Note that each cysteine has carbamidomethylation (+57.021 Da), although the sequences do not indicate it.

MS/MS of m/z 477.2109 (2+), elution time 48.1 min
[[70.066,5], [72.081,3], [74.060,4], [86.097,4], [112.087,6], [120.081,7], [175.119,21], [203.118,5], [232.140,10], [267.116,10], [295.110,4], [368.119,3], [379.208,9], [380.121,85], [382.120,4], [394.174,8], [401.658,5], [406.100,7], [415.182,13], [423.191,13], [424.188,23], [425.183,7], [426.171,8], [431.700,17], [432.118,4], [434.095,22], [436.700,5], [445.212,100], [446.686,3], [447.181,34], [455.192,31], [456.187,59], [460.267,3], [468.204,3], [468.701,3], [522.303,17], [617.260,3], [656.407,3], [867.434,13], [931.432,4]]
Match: not identified
Observed mass: 952.407 Da

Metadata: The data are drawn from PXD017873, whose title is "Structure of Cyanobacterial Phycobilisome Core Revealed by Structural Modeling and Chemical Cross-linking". The sample was sourced from Synechocystis sp. PCC 6803 substr. GT-S. Phycobilisome core was cross-linked with BS3-H12/D12 (10-, 50- or 100-fold excess), quenched with Tris, desalted and acetone precipitated. It was reduced with TCEP, alkylated with iodoacetamide and digested with Lys-C and trypsin, then analysed by LC-MS/MS on a Q Exactive HF. Conditions of this sample: treatment: BS3 chemical cross-linking. Digested with trypsin. The mass spectrometer was Q Exactive HF.